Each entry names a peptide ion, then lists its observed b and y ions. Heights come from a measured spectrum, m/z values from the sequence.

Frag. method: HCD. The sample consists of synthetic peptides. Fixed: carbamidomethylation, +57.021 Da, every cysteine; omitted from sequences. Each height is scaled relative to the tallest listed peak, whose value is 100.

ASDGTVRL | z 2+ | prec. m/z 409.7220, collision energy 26
660.3675 [100](y6)  545.3406 [61](y5)  747.3995 [32](y7)  159.0764 [31](b2)  387.2714 [14](y3)  488.3191 [11](y4)  288.2030 [6](y2)  274.1034 [4](b3)  374.2034 [4](y7²⁺)  132.1019 [3](y1)
687.3420 [3](b7)  344.1747 [2](b7²⁺)  330.6874 [1](y6²⁺)

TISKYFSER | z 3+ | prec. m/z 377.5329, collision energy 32
701.3253 [100](y5)  538.2620 [47](y4)  175.1190 [27](y1)  391.1936 [20](y3)  304.1616 [6](y2)  215.1390 [5](b2)  415.2138 [5](y6²⁺)  916.4523 [5](y7)  829.4203 [4](y6)  458.7298 [3](y7²⁺)

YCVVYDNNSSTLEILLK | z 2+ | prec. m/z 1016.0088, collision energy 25
423.1697 [100](b3)  1509.7795 [74](y13)  324.1013 [71](b2)  522.2381 [46](b4)  1346.7162 [44](y12)  1608.8479 [31](y14)  373.2809 [25](y3)  1231.6892 [19](y11)  1003.6034 [15](y9)  260.1969 [13](y2)
486.3650 [13](y4)  1117.6464 [12](y10)  615.4076 [11](y5)  1707.9164 [11](y15)  685.3014 [10](b5)  916.5714 [9](y8)  147.1128 [7](y1)  800.3284 [6](b6)  728.4916 [5](y6)  755.3934 [5](y13²⁺)
829.5393 [4](y7)  854.4618 [4](y15²⁺)  804.9276 [3](y14²⁺)  1545.6526 [3](b13)  914.3713 [2](b7)  1028.4142 [2](b8)  1658.7367 [2](b14)  1115.4463 [1](b9)  1771.8207 [1](b15)

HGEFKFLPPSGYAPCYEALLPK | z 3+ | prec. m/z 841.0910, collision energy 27
831.9135 [100](y15²⁺)  1090.5602 [83](y9)  859.4461 [73](b7)  716.3564 [69](b13²⁺)  244.1656 [64](y2)  545.7837 [63](y9²⁺)  680.8379 [38](b12²⁺)  1431.7056 [21](b13)  478.7531 [19](b8²⁺)  599.2936 [16](b5)
1026.4696 [15](b18²⁺)  1161.5973 [14](y10)  1565.7668 [13](y14)  581.3022 [12](y10²⁺)  1083.0117 [12](b19²⁺)  1139.5537 [10](b20²⁺)  357.2496 [9](y3)  1662.8196 [9](y15)  195.0876 [8](b2)  570.7955 [8](b10²⁺)
993.5074 [8](y8)  324.1302 [7](b3)  746.3621 [7](b6)  1140.5836 [7](b10)  1360.6685 [7](b12)  147.1128 [6](y1)  430.2267 [6](b7²⁺)  541.3708 [6](y5)  783.3871 [6](y14²⁺)  833.4767 [6](y7)
844.8981 [6](b15²⁺)  1381.6820 [6](y12)  1468.7141 [6](y13)  471.1987 [5](b4)  670.4134 [5](y6)  926.4298 [5](b16²⁺)  956.4988 [5](b8)  990.9511 [5](b17²⁺)  1324.6606 [5](y11)  527.2795 [3](b9²⁺)
888.4554 [3](y16²⁺)  470.3337 [2](y4)  1192.6034 [2](y21²⁺)  1197.6051 [2](b11)

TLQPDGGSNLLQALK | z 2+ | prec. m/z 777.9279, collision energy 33
1212.6583 [100](y12)  215.1390 [43](b2)  1000.5786 [24](y10)  606.8328 [23](y12²⁺)  459.2926 [18](y4)  572.3766 [18](y5)  343.1976 [15](b3)  1115.6055 [15](y11)  331.2340 [14](y3)  147.1128 [12](y1)
260.1969 [10](y2)  685.4607 [8](y6)  886.5356 [8](y8)  799.5036 [7](y7)  943.5571 [7](y9)  1340.7168 [1](y13)

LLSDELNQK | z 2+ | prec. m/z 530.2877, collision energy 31
833.4000 [100](y7)  227.1754 [33](b2)  147.1128 [26](y1)  746.3679 [15](y6)  946.4840 [14](y8)  631.3409 [12](y5)  389.2143 [10](y3)  502.2984 [9](y4)  275.1714 [5](y2)  314.2074 [3](b3)
473.7456 [3](y8²⁺)

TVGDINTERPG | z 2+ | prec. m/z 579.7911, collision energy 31
958.4589 [100](y9)  201.1234 [40](b2)  673.3264 [34](y6)  786.4105 [21](y7)  559.2834 [11](y5)  373.1718 [10](b4)  173.0921 [8](y2)  901.4374 [8](y8)  258.1448 [6](b3)  329.1932 [6](y3)
458.2358 [6](y4)  529.2673 [3](y10²⁺)  486.2558 [2](b5)  986.4902 [2](b9)

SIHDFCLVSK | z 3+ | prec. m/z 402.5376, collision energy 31
234.1448 [100](y2)  333.2133 [52](y3)  453.2092 [48](b4)  147.1128 [31](y1)  446.2973 [25](y4)  600.2776 [22](b5)  338.1823 [16](b3)  760.3083 [12](b6)  227.1082 [4](b4²⁺)  300.6425 [4](b5²⁺)
503.2448 [4](y8²⁺)  606.3279 [4](y5)  167.1103 [2](y3²⁺)  201.1234 [2](b2)  873.3923 [2](b7)  223.6523 [1](y4²⁺)  380.6578 [1](b6²⁺)  868.4233 [1](y7)

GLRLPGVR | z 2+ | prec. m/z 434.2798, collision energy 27
428.2616 [100](y4)  175.1190 [96](y1)  693.4406 [72](b7)  541.3456 [58](y5)  327.2139 [31](b3)  594.3722 [26](b6)  171.1128 [21](b2)  440.2980 [19](b4)  349.2270 [8](y6²⁺)  331.2088 [6](y3)
347.2239 [5](b7²⁺)  537.3508 [3](b5)  271.1765 [2](y5²⁺)  297.6897 [2](b6²⁺)

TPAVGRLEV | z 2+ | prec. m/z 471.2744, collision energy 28
420.7505 [100](y8²⁺)  743.4410 [72](y7)  573.3355 [44](y5)  672.4039 [44](y6)  199.1077 [19](b2)  270.1448 [17](b3)  840.4938 [11](y8)  412.7349 [6](b8²⁺)  369.2133 [4](b4)  118.0863 [2](y1)
824.4625 [2](b8)  348.2136 [1](b7²⁺)  372.2242 [1](y7²⁺)  516.3140 [1](y4)

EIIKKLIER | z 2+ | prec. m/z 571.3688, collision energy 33
658.4246 [100](y5)  786.5196 [78](y6)  530.3297 [52](y4)  899.6036 [46](y7)  243.1339 [42](b2)  175.1190 [30](y1)  450.3055 [28](y7²⁺)  393.7634 [23](y6²⁺)  417.2456 [14](y3)  506.8475 [9](y8²⁺)
304.1616 [7](y2)  356.2180 [4](b3)  612.4079 [4](b5)  725.4920 [4](b6)  329.7159 [3](y5²⁺)  967.6187 [2](b8)  484.3130 [1](b4)  838.5760 [1](b7)